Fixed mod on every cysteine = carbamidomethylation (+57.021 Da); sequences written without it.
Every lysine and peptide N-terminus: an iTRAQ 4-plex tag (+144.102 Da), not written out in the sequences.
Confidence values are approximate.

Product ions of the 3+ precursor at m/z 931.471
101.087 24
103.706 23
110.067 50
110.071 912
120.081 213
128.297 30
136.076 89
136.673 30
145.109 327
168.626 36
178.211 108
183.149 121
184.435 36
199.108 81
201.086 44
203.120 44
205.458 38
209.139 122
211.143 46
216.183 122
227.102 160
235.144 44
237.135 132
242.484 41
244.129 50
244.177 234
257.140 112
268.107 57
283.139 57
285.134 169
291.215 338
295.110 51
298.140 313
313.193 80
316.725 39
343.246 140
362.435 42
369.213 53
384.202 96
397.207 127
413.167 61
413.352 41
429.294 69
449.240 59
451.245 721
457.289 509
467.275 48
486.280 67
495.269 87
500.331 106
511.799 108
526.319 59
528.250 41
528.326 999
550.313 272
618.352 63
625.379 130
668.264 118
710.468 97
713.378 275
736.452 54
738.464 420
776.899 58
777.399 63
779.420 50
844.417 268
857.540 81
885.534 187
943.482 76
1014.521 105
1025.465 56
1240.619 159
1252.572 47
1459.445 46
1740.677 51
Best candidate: VVNAPIFHVNSDDPEAVMYVCK
Confidence: very strong, 99%
Modifications: only the fixed ones
Chemical formula: C119[13C]6H194N30[15N]2O36S2
Theoretical neutral mass: 2791.3917 Da
Matched intensity: 86%
Bonds covered: 17 of 21
Protein: 2-oxoglutarate dehydrogenase complex component E1 (Ogdh, Q60597)
Location: 467-488
Taxon: Mus musculus
Fragment matches:
110.071 → imm H
120.081 → imm F
136.076 → imm Y
145.109 → whole tag
183.149 → int. PI-CO
199.108 → int. PE-CO
201.086 → int. EA
209.139 → int. HV-CO
211.143 → int. PI
216.183 → a1
227.102 → int. PE
237.135 → int. HV
244.177 → b1
257.140 → int. FH-CO
283.139 → int. NAP
285.134 → int. FH
291.215 → y1
295.110 → int. MY
298.140 → int. PEA
343.246 → b2
384.202 → int. FHV
397.207 → int. PEAV
413.167 → int. DPEA
429.294 → a3
451.245 → y2
457.289 → b3
495.269 → int. PIFH
500.331 → a4
511.799 → b8++
528.250 → int. PEAVM
528.326 → b4
550.313 → y3
618.352 → b10++
625.379 → b5
710.468 → a6
713.378 → y4
738.464 → b6
776.899 → b13++
777.399 → b13++ iso1
844.417 → y5
857.540 → a7
885.534 → b7
943.482 → y6
1014.521 → y7
1240.619 → y9

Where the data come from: The analysed material came from Mus musculus. Proteins were subjected to digestion with trypsin. Run on Q Exactive.